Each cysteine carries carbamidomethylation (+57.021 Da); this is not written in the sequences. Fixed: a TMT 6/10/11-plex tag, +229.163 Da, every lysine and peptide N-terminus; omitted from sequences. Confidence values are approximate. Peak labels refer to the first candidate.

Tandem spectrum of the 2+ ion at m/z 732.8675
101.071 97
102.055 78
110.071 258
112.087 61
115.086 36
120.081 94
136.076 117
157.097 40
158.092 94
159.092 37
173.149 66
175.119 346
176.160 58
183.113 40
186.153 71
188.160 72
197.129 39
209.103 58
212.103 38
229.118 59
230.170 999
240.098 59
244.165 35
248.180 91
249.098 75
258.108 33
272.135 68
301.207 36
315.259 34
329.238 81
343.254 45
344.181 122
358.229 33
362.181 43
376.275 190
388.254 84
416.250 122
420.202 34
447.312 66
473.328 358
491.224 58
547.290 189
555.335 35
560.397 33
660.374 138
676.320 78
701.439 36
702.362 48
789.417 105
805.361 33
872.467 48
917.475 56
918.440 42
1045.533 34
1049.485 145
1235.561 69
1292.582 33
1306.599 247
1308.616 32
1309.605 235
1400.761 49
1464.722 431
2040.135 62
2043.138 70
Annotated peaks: y1 +R (175.119); y3 +MN (420.202); y5 +QQ (676.320); y6 +E (805.361); y7 +I (918.440); y8 +M (1049.485); b1 +W (416.250); b2 +M (547.290); b3 +I (660.374); b4 +E (789.417); b5 +Q (917.475); b6 +Q (1045.533); y1-NH3 (158.092); y2-NH3 (272.135); a1 (388.254); precursor (1464.722); imm Q (101.071); imm E (102.055); imm R-NH3 (112.087); imm W (159.092); tag ion (230.170)
Interpretation: WMIEQQMNR 99%
Elemental formula: C60[13C]4H102N17[15N]O17S2
Theoretical neutral mass: 1463.7216 Da
Error: -0.8 ppm
Matched intensity: 49%
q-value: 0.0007
Residues the ladder does not order: M7-N8

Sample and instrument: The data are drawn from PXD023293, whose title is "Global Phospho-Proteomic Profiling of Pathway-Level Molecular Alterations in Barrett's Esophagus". This one is from Homo sapiens. Biopsies lysed in 8 M urea, homogenized, reduced/alkylated, trypsin digested, TMT-11plex labelled and pooled; offline reverse-phase fractionation (discovery cohort); TiO2 phosphopeptide enrichment; Easy nLC 1200 nanoflow LC on Q Exactive HF-X, HCD; MaxQuant search. Experimental condition: material: esophageal biopsy; multiplexed: Barrett's esophagus, paired adjacent normal and non-Barrett's control biopsies. Enzyme used for proteolysis: trypsin. The measurements were made on Q Exactive HF-X. These are deconvoluted peaks, so an ion of higher charge, the precursor included, can appear at its 1+ m/z.